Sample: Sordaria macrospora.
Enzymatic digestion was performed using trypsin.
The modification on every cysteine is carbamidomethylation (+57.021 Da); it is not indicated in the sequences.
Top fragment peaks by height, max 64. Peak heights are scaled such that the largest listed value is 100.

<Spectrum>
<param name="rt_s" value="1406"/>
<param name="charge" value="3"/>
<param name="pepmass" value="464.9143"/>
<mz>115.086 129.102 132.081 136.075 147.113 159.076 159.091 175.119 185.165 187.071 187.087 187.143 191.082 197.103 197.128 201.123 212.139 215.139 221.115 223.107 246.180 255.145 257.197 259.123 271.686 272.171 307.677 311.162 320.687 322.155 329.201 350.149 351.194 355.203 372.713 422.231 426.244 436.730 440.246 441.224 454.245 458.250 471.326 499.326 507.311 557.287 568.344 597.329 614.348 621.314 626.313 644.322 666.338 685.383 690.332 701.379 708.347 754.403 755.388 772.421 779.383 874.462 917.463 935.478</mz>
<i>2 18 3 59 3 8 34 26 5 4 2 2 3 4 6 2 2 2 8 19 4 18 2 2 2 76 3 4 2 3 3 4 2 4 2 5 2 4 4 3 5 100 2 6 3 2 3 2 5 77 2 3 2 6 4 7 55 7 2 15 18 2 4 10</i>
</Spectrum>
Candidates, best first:
* KKELDASYWPR (almost certain, 99%)
Mods: none
Chemical formula: C64H97N17O18
Monoisotopic mass: 1391.7197 Da
Error: +0.9 ppm
Share of listed intensity explained: 82%
Taxon: Sordaria macrospora
Order taken from the database: E3-L4
Identified fragments: b2^2 = 129.10; imm. Y = 136.08; AS internal = 159.08; imm. W = 159.09; y1 = 175.12; DA internal = 187.07; y3-NH3^2 = 221.12; y2-NH3 = 255.15; b2 = 257.20; y2 = 272.17; b5^2 = 307.68; y4^2 = 311.16; YW-CO internal = 322.16; YW internal = 350.15; y3-NH3 = 441.22; y3 = 458.25; a4 = 471.33; b4 = 499.33; b5-NH3 = 597.33; b5 = 614.35; y4 = 621.31; b6 = 685.38; y5-H2O = 690.33; y5 = 708.35; b7-H2O = 754.40; b7-NH3 = 755.39; b7 = 772.42; y6 = 779.38; b8 = 935.48